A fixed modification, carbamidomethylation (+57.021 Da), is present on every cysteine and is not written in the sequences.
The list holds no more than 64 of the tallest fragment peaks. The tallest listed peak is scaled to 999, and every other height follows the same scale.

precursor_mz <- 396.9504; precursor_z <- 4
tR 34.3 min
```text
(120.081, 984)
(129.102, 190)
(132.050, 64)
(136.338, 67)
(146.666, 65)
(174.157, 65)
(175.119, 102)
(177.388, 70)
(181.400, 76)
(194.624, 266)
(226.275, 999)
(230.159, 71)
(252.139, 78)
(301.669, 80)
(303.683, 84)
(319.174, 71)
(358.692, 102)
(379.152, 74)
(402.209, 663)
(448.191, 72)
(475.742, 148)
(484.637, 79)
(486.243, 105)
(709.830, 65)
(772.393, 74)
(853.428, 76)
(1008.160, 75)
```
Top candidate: FKEETFSNVDGRR
Reliability: 0.99
Alternatives: -
Calculated mass: 1583.7692 Da
Share of listed intensity explained: 52%
Measured neutral mass: 1583.772 Da
Residues whose order the peaks leave open: F1-T5, G11-R12
Peak identities: imm. F (120.081) | y7^2 (402.209) | y3^2 (194.624) | y8^2 (475.742) | y4-17 (486.243) | y1 (175.119) | y6^2 (358.692) | y5^2 (301.669) | y4^2 (252.139)

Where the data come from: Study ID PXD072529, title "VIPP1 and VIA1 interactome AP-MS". Species in the dataset: Synechocystis sp. PCC 6803 and Chlamydomonas reinhardtii. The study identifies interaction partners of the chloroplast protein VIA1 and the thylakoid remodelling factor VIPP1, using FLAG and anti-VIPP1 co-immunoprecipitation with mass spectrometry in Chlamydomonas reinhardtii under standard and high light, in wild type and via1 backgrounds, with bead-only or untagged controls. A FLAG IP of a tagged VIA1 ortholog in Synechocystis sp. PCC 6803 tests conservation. Experimental condition: extract: co-immunoprecipitation eluate, in-gel trypsin digest. The enzyme used for digestion was trypsin. Fragmentation technique: HCD.